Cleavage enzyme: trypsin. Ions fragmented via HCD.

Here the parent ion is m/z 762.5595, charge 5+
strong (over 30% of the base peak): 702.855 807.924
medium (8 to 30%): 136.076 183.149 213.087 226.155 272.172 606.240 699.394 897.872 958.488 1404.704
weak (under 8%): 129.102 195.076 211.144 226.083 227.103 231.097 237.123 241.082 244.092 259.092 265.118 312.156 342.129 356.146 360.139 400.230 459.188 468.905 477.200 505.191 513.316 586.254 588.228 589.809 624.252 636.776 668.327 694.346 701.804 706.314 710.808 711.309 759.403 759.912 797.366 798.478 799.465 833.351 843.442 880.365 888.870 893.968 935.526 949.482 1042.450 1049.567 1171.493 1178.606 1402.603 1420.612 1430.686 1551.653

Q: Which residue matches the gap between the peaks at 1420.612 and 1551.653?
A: The peaks are 131.041 apart, matching methionine (M) with residue mass 131.040.

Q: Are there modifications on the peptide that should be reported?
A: Nope.

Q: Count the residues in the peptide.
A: Residues: 32.

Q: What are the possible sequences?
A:
  EETYTPKPETDEMNEVETAPIPEENHVWLQPR (99%)

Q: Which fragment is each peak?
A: 136.076 is immonium Y, 183.149 is internal PI-CO, 211.144 is internal PI, 226.083 is internal NE-H2O, 226.155 is internal PK, 227.103 is internal PE, 231.097 is a2, 237.123 is internal TY-CO, 241.082 is b2-H2O, 244.092 is internal NE, 259.092 is b2, 265.118 is internal TY, 272.172 is y2, 342.129 is b3-H2O, 356.146 is internal PEE, 360.139 is b3, 400.230 is y3, 468.905 is y11³⁺, 505.191 is b4-H2O, 513.316 is y4, 589.809 is y9²⁺, 606.240 is b5-H2O, 624.252 is b5, 668.327 is internal PKPETD, 694.346 is y11-NH3²⁺, 699.394 is y5, 701.804 is b12-H2O²⁺, 702.855 is y11²⁺, 706.314 is internal PEENHV, 710.808 is b12²⁺, 711.309 is b12²⁺+i, 759.403 is y12²⁺, 759.912 is y12²⁺+i, 807.924 is y13²⁺, 833.351 is b14²⁺, 843.442 is y14²⁺, 888.870 is b15-H2O²⁺, 893.968 is y15²⁺, 897.872 is b15²⁺, 935.526 is y7, 949.482 is y16-H2O²⁺, 958.488 is y16²⁺, 1049.567 is y8, 1178.606 is y9, 1402.603 is b12-H2O, 1404.704 is y11, 1420.612 is b12, 1551.653 is b13

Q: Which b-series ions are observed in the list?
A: b2, b3, b5, b12, b13, b14 and b15.

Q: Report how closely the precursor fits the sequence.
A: theoretical_mz=762.5588; error=+1.0 ppm.

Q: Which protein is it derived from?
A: Cysteine-rich secretory protein LCCL domain-containing 2 (CRISPLD2, Q9H0B8), residues 237 to 268.

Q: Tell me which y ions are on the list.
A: y2, y3, y4, y5, y7, y8, y9, y11, y12, y13, y14, y15 and y16.